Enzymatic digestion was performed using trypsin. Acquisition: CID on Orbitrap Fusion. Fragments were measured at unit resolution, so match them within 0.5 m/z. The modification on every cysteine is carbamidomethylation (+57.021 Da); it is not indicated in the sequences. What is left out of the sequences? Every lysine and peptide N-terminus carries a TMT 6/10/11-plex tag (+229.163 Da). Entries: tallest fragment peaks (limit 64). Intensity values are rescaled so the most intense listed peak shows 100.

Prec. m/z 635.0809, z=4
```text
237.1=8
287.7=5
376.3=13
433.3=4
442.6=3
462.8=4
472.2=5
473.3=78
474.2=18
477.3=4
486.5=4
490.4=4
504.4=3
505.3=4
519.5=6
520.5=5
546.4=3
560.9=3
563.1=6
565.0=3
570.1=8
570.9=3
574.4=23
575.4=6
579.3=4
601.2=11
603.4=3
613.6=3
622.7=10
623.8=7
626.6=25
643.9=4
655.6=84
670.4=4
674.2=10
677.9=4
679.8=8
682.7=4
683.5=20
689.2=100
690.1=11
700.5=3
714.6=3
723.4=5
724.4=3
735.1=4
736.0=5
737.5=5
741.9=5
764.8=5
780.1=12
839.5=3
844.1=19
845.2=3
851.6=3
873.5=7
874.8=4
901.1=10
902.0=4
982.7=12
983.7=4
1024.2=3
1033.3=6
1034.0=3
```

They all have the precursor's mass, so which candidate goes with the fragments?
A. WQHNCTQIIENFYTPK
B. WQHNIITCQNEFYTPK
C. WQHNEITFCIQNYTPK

Candidate C. Ion matches (b and y): 10 for A, 10 for B and 20 for C.

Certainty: confident
Labelled peaks: 376.3 = y1; 473.3 = y2; 474.2 = y2 iso1; 574.4 = y3; 575.4 = y3 iso1; 626.6 = y8 2+; 700.5 = y9 2+; 723.4 = b9 2+; 737.5 = y4; 780.1 = b10 2+; 844.1 = b11 2+; 851.6 = y5; 901.1 = b12 2+; 982.7 = b13 2+